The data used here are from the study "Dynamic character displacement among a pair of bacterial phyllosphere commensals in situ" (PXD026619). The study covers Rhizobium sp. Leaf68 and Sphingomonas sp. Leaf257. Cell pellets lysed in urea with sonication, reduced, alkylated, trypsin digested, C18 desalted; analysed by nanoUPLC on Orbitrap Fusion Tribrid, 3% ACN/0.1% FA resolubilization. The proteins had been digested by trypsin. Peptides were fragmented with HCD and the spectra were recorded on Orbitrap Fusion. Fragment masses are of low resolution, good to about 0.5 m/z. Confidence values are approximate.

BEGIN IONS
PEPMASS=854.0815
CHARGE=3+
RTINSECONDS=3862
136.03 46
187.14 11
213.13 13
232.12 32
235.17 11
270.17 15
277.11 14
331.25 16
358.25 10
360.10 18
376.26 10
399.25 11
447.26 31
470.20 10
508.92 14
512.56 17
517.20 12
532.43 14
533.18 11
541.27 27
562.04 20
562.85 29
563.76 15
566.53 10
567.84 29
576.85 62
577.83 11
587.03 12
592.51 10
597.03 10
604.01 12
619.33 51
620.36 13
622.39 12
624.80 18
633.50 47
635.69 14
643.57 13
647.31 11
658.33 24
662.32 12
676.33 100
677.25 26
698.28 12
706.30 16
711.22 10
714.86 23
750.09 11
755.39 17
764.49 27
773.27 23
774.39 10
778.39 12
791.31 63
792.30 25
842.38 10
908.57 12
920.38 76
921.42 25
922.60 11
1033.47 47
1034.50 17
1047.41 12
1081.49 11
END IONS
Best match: IREVEQGPDGAIYVLEDGGDSQGR
Confidence: confident
Modified residues: none
Chemical formula: C107H170N32O41
Calculated monoisotopic mass: 2559.2201 Da
Matched intensity: 64%
Cleavages seen: 15 of 23
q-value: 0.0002
Peak assignments: y2 at 232.12; y3 at 360.10; y4 at 447.26; y6 at 619.33; y7 at 676.33; y8 at 791.31; y9 at 920.38; y10 at 1033.47; y10++ at 517.20; b2 at 270.17; b3 at 399.25; b6 at 755.39; b10++ at 541.27; b11++ at 576.85; b12++ at 633.50; b13++ at 714.86; b14++ at 764.49; y7-H2O at 658.33; y8-H2O at 773.27; b10 or y21++ at 1081.49; imm Y at 136.03; y6 13C at 620.36; y7 13C at 677.25; y8-H2O 13C at 774.39; y8 13C at 792.30; y9 13C at 921.42; y10 13C at 1034.50